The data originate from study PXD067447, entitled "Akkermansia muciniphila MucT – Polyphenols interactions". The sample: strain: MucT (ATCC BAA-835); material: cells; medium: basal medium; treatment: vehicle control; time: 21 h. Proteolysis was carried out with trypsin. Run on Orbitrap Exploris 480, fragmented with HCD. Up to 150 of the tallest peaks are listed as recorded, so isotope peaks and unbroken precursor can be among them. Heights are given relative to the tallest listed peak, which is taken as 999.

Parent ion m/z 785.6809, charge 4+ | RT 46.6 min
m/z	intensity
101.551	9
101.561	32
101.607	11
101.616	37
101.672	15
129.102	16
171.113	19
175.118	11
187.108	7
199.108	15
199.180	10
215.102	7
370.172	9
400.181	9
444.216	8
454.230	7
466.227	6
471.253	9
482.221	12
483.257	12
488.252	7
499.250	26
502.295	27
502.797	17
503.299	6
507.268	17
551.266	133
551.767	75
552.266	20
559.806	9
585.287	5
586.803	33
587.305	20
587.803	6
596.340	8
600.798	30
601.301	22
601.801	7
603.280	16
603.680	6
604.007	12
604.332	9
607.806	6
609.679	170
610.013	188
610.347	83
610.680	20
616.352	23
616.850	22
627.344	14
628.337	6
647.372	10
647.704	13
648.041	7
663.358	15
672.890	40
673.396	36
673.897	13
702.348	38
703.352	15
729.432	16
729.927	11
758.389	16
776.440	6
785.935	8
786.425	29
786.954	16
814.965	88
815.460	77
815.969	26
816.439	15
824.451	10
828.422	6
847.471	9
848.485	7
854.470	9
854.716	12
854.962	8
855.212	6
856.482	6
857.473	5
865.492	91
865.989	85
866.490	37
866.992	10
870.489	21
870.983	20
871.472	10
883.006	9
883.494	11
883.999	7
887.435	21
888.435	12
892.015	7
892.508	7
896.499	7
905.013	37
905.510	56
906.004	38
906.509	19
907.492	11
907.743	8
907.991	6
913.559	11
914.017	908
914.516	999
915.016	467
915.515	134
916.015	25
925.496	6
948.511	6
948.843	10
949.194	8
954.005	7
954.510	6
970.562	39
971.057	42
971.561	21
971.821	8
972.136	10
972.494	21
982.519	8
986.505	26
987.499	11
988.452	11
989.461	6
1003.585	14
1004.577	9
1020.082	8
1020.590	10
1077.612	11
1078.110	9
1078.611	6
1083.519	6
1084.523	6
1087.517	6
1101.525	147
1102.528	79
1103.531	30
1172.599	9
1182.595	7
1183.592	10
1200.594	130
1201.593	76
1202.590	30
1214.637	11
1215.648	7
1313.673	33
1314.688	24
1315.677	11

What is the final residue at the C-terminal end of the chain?
Residue: arginine (R).

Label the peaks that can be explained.
175.118 -> y1, 507.268 -> y5, 663.358 -> y7, 776.440 -> y8, 847.471 -> y9, 1003.585 -> y10, 502.295 -> y10^2, 559.806 -> y11^2, 616.352 -> y12^2, 672.890 -> y13^2, 729.432 -> y14^2, 814.965 -> y16^2, 865.492 -> y17^2, 914.017 -> y18^2, 609.679 -> y18^3, 970.562 -> y19^2, 647.372 -> y19^3, 1020.082 -> y20^2, 1077.612 -> y21^2, 171.113 -> b2, 400.181 -> b4, 499.250 -> b5, 627.344 -> b6, 758.389 -> b7, 887.435 -> b8, 444.216 -> b8^2, 986.505 -> b9, 1101.525 -> b10, 551.266 -> b10^2, 1200.594 -> b11, 600.798 -> b11^2, 1313.673 -> b12, 856.482 -> y17-H2O^2, 905.013 -> y18-H2O^2, 905.510 -> y18-NH3^2, 482.221 -> b5-NH3, 1083.519 -> b10-H2O, 1182.595 -> b11-H2O, 471.253 -> a5, 1172.599 -> a11, 187.108 -> int VD-CO, 199.108 -> int PT, 215.102 -> int VD, 370.172 -> int PTGN, 483.257 -> int PTGNL, 488.252 -> int VKME, 596.340 -> int PTGNLL, 502.797 -> y10^2 iso1, 503.299 -> y10^2 iso2, 551.767 -> b10^2 iso1, 552.266 -> b10^2 iso2, 601.301 -> b11^2 iso1, 601.801 -> b11^2 iso2, 610.013 -> y18^3 iso1, 610.347 -> y18^3 iso2, 610.680 -> y18^3 iso3, 616.850 -> y12^2 iso1, 647.704 -> y19^3 iso1, 648.041 -> y19^3 iso2, 673.396 -> y13^2 iso1, 673.897 -> y13^2 iso2, 729.927 -> y14^2 iso1, 815.460 -> y16^2 iso1, 815.969 -> y16^2 iso2, 865.989 -> y17^2 iso1, 866.490 -> y17^2 iso2, 866.992 -> y17^2 iso3, 888.435 -> b8 iso1, 906.004 -> y18-NH3^2 iso1, 906.509 -> y18-NH3^2 iso2, 914.516 -> y18^2 iso1, 915.016 -> y18^2 iso2, 915.515 -> y18^2 iso3, 971.057 -> y19^2 iso1, 971.561 -> y19^2 iso2, 1020.590 -> y20^2 iso1, 1078.110 -> y21^2 iso1, 1078.611 -> y21^2 iso2, 1084.523 -> b10-H2O iso1, 1102.528 -> b10 iso1, 1103.531 -> b10 iso2, 1183.592 -> b11-H2O iso1, 1201.593 -> b11 iso1, 1202.590 -> b11 iso2

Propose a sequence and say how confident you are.
* LGDNVKMEVDVIPTGNLLIDRALGVGGFAR (confident)

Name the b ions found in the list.
b2, b4, b5, b6, b7, b8, b9, b10, b11 and b12.